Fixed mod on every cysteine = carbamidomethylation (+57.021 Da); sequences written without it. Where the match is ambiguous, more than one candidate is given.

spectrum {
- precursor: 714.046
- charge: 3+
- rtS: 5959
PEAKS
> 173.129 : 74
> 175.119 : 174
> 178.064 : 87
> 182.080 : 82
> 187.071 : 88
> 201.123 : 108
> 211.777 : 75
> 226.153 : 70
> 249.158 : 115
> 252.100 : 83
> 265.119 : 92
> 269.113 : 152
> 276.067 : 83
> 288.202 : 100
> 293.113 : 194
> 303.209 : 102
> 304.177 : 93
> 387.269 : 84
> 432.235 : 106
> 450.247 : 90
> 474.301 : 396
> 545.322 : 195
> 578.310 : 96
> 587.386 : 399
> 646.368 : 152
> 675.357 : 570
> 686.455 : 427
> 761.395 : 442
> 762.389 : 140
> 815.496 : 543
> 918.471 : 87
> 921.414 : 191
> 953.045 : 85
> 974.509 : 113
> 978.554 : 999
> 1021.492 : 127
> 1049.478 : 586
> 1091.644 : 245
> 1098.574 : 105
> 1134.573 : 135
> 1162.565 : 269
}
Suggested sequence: RFQLTDCQIYEVLSVIR, secure
Modifications: only the fixed ones
Calculated monoisotopic mass: 2139.1147 Da
Matched intensity: 76%
Cleavages seen: 15 of 16
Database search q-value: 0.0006
Source protein: Dihydropyrimidinase-related protein 2 (DPYSL2, Q16555)
Location: 173-189
Cleavage: one end was not made by the enzyme
Order not shown by the fragments: R1-F2
Fragment matches: y1 = 175.119 | y2 = 288.202 | y3 = 387.269 | y4 = 474.301 | y5 = 587.386 | y6 = 686.455 | y7 = 815.496 | y8 = 978.554 | y9 = 1091.644 | b2 = 304.177 | b3 = 432.235 | b4 = 545.322 | b5 = 646.368 | b6 = 761.395 | b7 = 921.414 | b8 = 1049.478 | b9 = 1162.565 | b16-H2O^2+ = 974.509 | a8 = 1021.492 | a9 = 1134.573 | internal-LS-CO = 173.129 | internal-LS = 201.123 | internal-YE-CO = 265.119 | internal-DC = 276.067 | internal-YE = 293.113

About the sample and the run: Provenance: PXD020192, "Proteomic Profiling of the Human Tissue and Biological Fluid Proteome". Sample source (organism): Homo sapiens. Sample details: material: medulla oblongata; clinical group: normal. The proteins underwent trypsin digestion. Instrument and fragmentation method: Q Exactive HF, HCD.